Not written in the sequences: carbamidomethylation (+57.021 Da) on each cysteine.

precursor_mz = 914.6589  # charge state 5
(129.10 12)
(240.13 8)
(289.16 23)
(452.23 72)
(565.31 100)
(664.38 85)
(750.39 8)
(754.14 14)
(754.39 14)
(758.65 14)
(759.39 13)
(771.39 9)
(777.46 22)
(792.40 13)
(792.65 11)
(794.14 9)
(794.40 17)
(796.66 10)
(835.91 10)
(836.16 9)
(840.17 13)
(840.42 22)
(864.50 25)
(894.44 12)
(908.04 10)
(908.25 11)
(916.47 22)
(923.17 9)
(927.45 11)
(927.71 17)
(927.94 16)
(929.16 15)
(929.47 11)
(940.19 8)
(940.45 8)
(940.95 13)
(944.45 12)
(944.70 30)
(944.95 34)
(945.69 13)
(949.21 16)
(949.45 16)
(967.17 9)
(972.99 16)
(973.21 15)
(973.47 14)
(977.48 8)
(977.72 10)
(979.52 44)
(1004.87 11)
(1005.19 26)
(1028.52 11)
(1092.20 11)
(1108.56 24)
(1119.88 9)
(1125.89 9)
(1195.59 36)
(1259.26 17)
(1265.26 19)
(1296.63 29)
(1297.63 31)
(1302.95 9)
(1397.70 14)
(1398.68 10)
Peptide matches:
- EKTKVEATKNETSAPFKERPTPSLNNNCTTSEDSLVLYNR (confidence 90%)
Chemical formula: C193H314N56O70S | Mass error: +2.8 ppm | Explained intensity: 45% | Taxon: Homo sapiens | Order not fixed by the main ion series: E1-A14, P15-C28, N39-R40
Annotated peaks:
y2+ +NR 289.16
y3+ +Y 452.23
y4+ +L 565.31
y5+ +V 664.38
y6+ +L 777.46
y7+ +S 864.50
y8+ +D 979.52
y9+ +E 1108.56
y10+ +S 1195.59
y11+ +T 1296.63
y12+ +T 1397.70
b14++ 759.39
b2-H2O+ 240.13
b14-H2O++ 750.39
y11+ 13C 1297.63

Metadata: Origin (species): Homo sapiens. Conditions of this sample: extract: whole proteome; method: triplex SILAC (light/medium/heavy), basic reversed-phase fractionation, Q Exactive; silac mix: light DMSO, medium lenalidomide 1 uM, heavy lenalidomide 10 uM; fraction: 03. enzyme=trypsin. Fragmentation method: HCD.